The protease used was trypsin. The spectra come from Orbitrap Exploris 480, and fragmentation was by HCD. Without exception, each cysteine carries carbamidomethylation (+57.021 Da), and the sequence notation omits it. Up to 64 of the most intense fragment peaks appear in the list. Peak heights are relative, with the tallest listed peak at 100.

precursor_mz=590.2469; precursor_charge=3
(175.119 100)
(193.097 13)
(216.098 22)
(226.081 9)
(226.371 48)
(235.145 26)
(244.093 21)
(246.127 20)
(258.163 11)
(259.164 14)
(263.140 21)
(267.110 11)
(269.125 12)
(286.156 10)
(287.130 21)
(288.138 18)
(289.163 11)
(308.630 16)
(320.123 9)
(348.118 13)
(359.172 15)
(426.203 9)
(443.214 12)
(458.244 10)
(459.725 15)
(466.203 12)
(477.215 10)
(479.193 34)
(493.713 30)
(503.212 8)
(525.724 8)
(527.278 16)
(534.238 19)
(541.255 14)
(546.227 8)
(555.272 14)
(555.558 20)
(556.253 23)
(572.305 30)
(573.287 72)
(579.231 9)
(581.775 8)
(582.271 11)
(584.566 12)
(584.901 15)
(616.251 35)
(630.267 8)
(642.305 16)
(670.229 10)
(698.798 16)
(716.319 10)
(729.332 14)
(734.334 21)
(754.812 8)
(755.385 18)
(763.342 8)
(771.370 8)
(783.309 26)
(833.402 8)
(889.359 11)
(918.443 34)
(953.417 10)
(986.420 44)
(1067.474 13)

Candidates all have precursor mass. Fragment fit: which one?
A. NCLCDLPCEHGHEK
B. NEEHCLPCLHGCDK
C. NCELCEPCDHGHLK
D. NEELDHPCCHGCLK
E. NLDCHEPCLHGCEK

The answer is B.

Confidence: confident
Marked peaks: 216.10 (a2); 226.08 (b2-H2O); 244.09 (b2); 308.63 (y5^2); 466.20 (y11^3); 479.19 (y4); 493.71 (y8^2); 541.26 (y9-H2O^2); 584.57 (precursor-NH3^3); 584.90 (precursor-NH3^3 M+1); 616.25 (y5); 630.27 (y10^2); 670.23 (b5); 698.80 (y11^2); 729.33 (y6); 754.81 (y12-NH3^2); 783.31 (b6); 889.36 (y7); 986.42 (y8)